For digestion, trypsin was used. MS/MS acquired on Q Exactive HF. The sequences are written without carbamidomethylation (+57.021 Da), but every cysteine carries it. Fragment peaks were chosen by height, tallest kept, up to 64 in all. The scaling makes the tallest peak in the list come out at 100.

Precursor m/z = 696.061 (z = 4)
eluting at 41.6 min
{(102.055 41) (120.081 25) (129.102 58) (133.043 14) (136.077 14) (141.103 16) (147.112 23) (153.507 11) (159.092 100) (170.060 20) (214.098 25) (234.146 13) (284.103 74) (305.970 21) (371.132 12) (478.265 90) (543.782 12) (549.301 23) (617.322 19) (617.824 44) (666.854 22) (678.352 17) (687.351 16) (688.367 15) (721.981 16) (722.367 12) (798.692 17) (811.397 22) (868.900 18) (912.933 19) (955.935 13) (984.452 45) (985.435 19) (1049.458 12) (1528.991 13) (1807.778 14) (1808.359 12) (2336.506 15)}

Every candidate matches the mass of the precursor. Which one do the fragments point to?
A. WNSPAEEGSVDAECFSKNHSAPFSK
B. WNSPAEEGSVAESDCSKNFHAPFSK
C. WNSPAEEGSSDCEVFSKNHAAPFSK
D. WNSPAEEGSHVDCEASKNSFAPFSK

Chosen: C (WNSPAEEGSSDCEVFSKNHAAPFSK).

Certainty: 99%
Labelled peaks: y_1 at 147.112 | y_2 at 234.146 | y_4 at 478.265 | y_5 at 549.301 | y_10^2+ at 543.782 | y_11^2+ at 617.322 | y_12^2+ at 666.854 | y_14^2+ at 811.397 | y_15^2+ at 868.900 | y_17^2+ at 955.935 | y_18^2+ at 984.452 | y_22^3+ at 798.692 | y_1-H2O at 129.102 | y_13-H2O^2+ at 722.367 | b_2-NH3 at 284.103 | b_3-NH3 at 371.132 | E immonium at 102.055 | F immonium at 120.081 | C(cam) immonium at 133.043 | W immonium at 159.092